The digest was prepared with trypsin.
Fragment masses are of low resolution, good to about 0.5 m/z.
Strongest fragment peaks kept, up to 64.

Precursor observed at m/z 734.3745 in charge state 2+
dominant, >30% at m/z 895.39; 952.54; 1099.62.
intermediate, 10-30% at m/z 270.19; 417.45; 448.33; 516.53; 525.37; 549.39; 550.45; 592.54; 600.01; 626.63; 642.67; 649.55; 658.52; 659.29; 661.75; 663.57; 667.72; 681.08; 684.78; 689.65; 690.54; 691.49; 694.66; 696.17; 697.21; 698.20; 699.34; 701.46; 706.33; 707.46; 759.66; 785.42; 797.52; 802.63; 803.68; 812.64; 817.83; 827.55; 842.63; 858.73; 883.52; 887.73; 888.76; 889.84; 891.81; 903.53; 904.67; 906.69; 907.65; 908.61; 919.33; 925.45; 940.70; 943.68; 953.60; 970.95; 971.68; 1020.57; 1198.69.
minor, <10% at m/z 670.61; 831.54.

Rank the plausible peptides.
VAVVFGC[+57.0215]WTSVSR
Chance of being right: 99%

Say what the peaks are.
- 448.33: y4
- 549.39: y5
- 895.39: y7
- 952.54: y8
- 1099.62: y9
- 1198.69: y10
- 600.01: y10++
- 649.55: y11++
- 270.19: b3
- 516.53: b5
- 1020.57: b9
- 953.60: y8 13C

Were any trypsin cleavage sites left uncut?
There are none.